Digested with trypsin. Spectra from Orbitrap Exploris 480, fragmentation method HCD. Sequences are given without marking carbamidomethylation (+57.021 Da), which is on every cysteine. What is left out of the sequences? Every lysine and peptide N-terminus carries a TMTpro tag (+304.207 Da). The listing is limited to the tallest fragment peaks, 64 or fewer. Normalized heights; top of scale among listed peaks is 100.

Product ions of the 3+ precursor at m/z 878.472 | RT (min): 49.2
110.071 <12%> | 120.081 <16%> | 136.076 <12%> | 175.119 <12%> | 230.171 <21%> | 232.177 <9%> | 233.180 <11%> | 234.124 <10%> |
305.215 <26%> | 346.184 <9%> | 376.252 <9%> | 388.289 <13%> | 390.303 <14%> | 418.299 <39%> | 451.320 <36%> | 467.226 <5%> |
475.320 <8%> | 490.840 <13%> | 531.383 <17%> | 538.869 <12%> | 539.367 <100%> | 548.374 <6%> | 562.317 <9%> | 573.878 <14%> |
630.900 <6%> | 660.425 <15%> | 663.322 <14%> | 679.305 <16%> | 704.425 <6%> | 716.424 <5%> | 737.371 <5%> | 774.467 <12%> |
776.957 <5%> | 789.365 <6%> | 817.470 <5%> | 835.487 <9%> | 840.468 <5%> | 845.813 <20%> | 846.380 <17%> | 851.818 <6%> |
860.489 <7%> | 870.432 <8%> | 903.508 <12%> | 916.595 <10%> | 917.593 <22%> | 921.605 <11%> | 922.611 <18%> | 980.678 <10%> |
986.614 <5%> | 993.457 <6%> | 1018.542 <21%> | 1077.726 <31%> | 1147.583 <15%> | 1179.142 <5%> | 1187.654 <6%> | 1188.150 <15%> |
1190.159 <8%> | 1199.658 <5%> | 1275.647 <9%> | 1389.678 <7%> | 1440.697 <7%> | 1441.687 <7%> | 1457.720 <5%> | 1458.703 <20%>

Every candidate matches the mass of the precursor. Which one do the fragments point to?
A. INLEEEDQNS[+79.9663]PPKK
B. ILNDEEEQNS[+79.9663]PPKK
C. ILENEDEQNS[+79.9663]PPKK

C fits best. b and y ion matches: 11 for A, 11 for B and 14 for C.

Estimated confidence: confident, 99%
Fragment ions: 305.215 intact tag | 390.303 a1 | 418.299 b1 | 451.320 y1 | 490.840 y3^2 | 531.383 b2 | 539.367 y4^2 | 573.878 y5-98^2 | 630.900 y6-98^2 | 660.425 b3 | 774.467 b4 | 845.813 precursor-98^3 | 903.508 b5 | 980.678 y3 | 1018.542 b6 | 1077.726 y4 | 1147.583 b7 | 1275.647 b8 | 1389.678 b9 | 1458.703 b10-98